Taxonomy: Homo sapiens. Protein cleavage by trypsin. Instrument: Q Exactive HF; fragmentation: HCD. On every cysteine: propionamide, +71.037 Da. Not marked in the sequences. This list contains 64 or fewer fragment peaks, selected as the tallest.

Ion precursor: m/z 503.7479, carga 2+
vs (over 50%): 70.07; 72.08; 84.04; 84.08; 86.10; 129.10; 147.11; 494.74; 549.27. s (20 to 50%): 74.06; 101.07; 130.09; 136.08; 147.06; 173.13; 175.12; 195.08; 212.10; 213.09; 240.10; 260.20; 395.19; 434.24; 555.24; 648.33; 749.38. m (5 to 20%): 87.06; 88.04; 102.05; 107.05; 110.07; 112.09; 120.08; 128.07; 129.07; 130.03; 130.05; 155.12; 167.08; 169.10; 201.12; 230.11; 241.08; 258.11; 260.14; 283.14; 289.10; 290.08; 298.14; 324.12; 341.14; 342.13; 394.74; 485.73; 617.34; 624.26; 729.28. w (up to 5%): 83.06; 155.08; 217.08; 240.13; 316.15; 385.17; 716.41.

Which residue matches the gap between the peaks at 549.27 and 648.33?
Spacing 99.06 -> valine (V), residue mass 99.07.

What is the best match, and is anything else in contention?
QETVDCLK [99%]

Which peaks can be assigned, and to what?
147.11 is y1, 260.20 is y2, 434.24 is y3, 549.27 is y4, 648.33 is y5, 749.38 is y6, 258.11 is b2, 129.10 is y1-H2O, 130.09 is y1-NH3, 240.10 is b2-H2O, 241.08 is b2-NH3, 341.14 is b3-H2O, 342.13 is b3-NH3, 555.24 is b5-H2O, 729.28 is b6-H2O, 101.07 is a1, 230.11 is a2, 494.74 is precursor-H2O^2+, 173.13 is int(TV-CO), 201.12 is int(TV), 290.08 is int(DC), 298.14 is int(TVD-H2O), 316.15 is int(TVD), 72.08 is Imm-V, 74.06 is Imm-T, 84.04 is Imm-E-H2O, 84.08 is Imm-K-NH3, 86.10 is Imm-L/I, 88.04 is Imm-D, 102.05 is Imm-E

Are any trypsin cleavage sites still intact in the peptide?
It has none.

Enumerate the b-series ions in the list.
b2.

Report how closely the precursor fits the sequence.
We calculate m/z 503.7473, so the error is +1.1 ppm.